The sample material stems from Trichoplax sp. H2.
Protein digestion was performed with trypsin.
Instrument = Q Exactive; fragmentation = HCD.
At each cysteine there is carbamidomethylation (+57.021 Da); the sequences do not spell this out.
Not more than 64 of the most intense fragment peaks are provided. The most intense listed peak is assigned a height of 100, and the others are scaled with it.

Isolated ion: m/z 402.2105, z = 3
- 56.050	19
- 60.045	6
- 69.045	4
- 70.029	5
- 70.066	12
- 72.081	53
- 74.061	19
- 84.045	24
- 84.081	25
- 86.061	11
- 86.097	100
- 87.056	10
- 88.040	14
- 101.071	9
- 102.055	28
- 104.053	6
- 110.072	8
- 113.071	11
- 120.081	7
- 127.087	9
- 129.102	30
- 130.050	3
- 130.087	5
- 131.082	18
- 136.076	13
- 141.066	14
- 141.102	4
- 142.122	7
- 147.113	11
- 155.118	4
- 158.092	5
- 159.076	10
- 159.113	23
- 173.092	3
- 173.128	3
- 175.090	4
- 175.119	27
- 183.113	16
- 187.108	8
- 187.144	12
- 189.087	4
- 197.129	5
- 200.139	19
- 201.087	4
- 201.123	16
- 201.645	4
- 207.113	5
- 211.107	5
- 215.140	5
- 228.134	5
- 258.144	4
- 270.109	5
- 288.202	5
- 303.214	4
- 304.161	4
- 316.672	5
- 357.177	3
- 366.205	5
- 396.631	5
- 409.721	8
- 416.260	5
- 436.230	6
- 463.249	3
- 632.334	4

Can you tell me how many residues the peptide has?
Residue count: 11.

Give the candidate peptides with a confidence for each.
{"GTEVSVDDVKR": "high, 99%"}

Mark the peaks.
60.045 imm S, 72.081 imm V, 74.061 imm T, 84.045 imm E-H2O, 84.081 imm K-NH3, 88.040 imm D, 102.055 imm E, 131.082 a2, 141.066 b2-H2O, 158.092 y1-NH3, 159.076 b2, 175.119 y1, 201.645 y3^2, 270.109 b3-H2O, 303.214 y2, 316.672 y5^2, 366.205 y6^2, 409.721 y7^2, 632.334 y5

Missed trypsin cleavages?
Total missed: 1 (after K10).

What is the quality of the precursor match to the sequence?
The theoretical m/z is 402.2105, which gives an error of +0.1 ppm.

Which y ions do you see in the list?
y1, y2, y3, y5, y6 and y7.

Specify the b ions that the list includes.
b2.